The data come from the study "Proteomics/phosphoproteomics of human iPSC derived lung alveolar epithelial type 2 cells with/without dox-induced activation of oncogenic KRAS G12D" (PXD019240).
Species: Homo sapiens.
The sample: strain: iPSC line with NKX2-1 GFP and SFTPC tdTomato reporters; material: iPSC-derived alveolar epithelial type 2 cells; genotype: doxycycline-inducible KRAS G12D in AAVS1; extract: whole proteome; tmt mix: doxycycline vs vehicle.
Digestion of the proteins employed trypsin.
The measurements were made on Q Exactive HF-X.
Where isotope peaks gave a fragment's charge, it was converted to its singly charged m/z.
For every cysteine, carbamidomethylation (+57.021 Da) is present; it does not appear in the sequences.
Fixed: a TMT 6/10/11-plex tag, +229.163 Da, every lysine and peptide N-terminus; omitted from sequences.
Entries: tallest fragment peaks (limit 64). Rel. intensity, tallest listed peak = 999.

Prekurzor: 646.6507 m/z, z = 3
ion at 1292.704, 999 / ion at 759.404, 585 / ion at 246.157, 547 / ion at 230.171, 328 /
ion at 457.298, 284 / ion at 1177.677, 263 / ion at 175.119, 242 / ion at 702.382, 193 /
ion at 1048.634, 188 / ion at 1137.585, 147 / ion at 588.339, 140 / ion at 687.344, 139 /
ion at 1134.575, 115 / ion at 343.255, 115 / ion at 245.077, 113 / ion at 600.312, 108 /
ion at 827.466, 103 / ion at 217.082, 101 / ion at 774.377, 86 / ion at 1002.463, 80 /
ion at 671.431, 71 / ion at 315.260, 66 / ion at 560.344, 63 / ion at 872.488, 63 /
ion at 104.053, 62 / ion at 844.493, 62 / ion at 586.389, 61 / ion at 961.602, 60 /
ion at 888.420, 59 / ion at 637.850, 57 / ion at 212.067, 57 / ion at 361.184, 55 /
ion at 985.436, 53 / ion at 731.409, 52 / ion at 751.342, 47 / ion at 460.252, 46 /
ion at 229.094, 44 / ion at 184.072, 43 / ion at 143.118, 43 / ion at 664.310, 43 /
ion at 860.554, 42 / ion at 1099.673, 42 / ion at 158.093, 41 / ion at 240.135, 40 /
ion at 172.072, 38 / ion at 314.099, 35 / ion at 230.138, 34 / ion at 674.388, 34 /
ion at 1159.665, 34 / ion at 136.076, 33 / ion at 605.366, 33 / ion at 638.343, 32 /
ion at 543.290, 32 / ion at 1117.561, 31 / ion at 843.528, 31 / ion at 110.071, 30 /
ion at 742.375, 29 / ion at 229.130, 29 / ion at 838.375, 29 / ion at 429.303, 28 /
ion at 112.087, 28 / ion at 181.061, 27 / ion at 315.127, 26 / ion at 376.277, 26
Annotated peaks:
| m/z | ion |
|---|---|
| 175.12 | y1 +R |
| 246.16 | y2 +A |
| 361.18 | y3 +D |
| 460.25 | y4 +V |
| 664.31 | y6 +GM[Oxidation] |
| 751.34 | y7 +S |
| 838.38 | y8 +S |
| 343.26 | b1 +I |
| 457.30 | b2 +N |
| 588.34 | b3 +M |
| 702.38 | b4 +N |
| 759.40 | b5 +G |
| 872.49 | b6 +I |
| 158.09 | y1-17 |
| 229.13 | y2-17 |
| 543.29 | y5-64 |
| 600.31 | y6-64 |
| 687.34 | y7-64 |
| 774.38 | y8-64 |
| 888.42 | y9-64 |
| 1002.46 | y10-64 |
| 742.38 | b5-17 |
| 315.26 | a1 |
| 429.30 | a2 |
| 560.34 | a3 |
| 674.39 | a4 |
| 731.41 | a5 |
| 844.49 | a6 |
| 172.07 | int(NG) |
| 229.09 | int(NN) |
| 104.05 | imm. M |
| 112.09 | imm. R-17 |
| 230.17 | tag ion |
Best match: INMNGINNSSGM[Oxidation]VDAR [0.99]
Mods: oxidation on M12
Monoisotopic mass: 1936.9298 Da
Precursor error: +0.3 ppm
Protein match: Ubiquitin-conjugating enzyme E2 variant 2 (UBE2V2, Q15819)
Residues: 86-101